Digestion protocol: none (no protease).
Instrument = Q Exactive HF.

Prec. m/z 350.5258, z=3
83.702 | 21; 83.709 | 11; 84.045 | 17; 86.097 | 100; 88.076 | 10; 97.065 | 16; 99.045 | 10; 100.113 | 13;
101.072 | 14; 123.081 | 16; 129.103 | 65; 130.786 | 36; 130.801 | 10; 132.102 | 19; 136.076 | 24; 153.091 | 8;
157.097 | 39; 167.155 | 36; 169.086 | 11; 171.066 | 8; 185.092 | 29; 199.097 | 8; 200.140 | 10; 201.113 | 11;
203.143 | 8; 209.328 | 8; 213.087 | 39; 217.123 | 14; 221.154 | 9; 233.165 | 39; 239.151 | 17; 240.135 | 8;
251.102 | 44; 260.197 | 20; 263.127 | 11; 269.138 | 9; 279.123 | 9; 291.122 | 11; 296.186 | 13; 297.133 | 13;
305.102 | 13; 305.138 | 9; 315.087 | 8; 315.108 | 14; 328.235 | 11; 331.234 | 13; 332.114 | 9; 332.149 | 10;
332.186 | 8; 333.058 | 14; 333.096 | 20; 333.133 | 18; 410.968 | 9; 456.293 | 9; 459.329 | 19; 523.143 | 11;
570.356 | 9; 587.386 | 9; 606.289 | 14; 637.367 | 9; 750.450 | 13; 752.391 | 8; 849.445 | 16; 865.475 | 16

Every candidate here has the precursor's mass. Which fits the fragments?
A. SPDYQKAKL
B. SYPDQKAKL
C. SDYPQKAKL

A (SPDYQKAKL). Matched b and y ion counts: 8 for A, 6 for B and 5 for C.

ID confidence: very strong, 99%
Peak annotations: imm. L/I (86.097), a2 (157.097), b2 (185.092), imm. Y (136.076), y2 (260.197), y1 (132.102), y4 (459.329), imm. Q-NH3 (84.045), y7 (865.475), imm. Q (101.072), y6 (750.450), y3 (331.234), int KAK (328.235), y5-NH3 (570.356), y5 (587.386), int QKAK (456.293)